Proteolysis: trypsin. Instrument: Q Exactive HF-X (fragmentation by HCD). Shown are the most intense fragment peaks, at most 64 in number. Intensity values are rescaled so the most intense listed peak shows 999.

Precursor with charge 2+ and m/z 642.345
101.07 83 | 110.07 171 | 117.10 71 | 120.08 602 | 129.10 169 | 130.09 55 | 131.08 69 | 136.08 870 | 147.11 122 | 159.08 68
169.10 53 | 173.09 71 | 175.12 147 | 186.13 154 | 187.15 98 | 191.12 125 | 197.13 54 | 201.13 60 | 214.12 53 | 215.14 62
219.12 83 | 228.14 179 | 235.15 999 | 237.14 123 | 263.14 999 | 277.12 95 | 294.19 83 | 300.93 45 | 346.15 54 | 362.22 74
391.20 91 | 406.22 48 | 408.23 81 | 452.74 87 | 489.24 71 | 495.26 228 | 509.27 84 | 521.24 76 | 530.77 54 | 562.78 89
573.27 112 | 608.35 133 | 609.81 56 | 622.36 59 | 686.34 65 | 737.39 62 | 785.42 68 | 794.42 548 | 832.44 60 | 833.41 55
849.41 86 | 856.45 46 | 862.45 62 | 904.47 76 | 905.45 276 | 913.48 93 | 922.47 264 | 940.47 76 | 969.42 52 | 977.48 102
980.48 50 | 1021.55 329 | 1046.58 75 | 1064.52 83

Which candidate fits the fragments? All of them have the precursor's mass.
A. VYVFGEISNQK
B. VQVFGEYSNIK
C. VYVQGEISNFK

Option C: VYVQGEISNFK.

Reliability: 0.99
Ion assignments: 235.15 a2 | 263.14 b2 | 136.08 immonium Y | 120.08 immonium F | 794.42 y7 | 1021.55 y9 | 905.45 y8-NH3 | 922.47 y8 | 495.26 y4 | 228.14 internal VQ | 129.10 y1-H2O | 608.35 y5 | 147.11 y1 | 391.20 y3-NH3 | 452.74 y8-H2O²⁺ | 294.19 y2 | 101.07 immonium Q | 408.23 y3 | 904.47 y8-H2O | 362.22 b3 | 737.39 y6 | 201.13 internal IS | 130.09 y1-NH3